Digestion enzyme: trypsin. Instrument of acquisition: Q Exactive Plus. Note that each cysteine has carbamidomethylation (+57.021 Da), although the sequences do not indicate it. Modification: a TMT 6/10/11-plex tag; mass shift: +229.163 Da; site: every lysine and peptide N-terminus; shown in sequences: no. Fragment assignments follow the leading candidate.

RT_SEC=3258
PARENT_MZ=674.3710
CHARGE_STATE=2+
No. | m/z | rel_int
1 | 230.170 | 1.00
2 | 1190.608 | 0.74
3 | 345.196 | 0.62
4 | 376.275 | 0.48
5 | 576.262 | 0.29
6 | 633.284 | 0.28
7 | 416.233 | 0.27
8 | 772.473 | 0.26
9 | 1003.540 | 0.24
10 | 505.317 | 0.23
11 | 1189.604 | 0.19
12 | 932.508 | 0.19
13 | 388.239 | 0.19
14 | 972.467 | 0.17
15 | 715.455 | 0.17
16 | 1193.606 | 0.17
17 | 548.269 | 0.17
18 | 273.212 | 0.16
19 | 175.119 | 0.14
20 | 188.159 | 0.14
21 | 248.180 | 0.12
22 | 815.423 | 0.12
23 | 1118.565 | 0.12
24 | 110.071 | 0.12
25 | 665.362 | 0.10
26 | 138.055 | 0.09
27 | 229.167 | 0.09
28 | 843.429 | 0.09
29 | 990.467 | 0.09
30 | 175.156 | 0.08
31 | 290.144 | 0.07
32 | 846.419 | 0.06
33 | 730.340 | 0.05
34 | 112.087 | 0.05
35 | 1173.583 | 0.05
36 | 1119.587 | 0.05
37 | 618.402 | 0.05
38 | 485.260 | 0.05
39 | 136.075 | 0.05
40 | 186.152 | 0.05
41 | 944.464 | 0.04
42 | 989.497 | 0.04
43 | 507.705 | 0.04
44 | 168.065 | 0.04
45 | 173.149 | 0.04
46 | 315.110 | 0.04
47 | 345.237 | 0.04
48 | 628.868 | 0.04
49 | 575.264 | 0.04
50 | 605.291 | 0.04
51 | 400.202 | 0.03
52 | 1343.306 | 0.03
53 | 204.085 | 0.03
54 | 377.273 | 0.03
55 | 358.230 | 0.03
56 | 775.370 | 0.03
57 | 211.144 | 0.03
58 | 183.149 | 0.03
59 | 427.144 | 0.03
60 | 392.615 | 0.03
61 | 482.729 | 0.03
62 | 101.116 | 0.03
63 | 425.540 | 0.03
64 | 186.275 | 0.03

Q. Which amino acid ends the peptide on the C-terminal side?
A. Lysine [K].

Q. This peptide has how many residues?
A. 8 amino acid residues.

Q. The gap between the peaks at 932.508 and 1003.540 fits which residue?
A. The step is 71.032; alanine (A) has residue mass 71.037 and matches it.

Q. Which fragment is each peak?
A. 183.149: int(PL-CO); 211.144: int(PL); 230.170: cleaved tag; 315.110: int(CGP); 345.196: b1; 358.230: y4 2+; 376.275: y1; 388.239: a2; 416.233: b2; 505.317: y2; 548.269: a3; 576.262: b3; 605.291: a4; 618.402: y3; 633.284: b4; 665.362: precursor-H2O 2+; 715.455: y4; 730.340: b5; 772.473: y5; 815.423: a6; 843.429: b6; 932.508: y6; 944.464: a7; 972.467: b7; 1003.540: y7

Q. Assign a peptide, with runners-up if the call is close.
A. DACGPLEK [99%]

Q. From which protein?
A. Alpha-1-acid glycoprotein (ORM1, Q3SZR3), residues 182 to 189 (not unique: other genes encoding it, 1).

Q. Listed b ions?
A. b1, b2, b3, b4, b5, b6 and b7.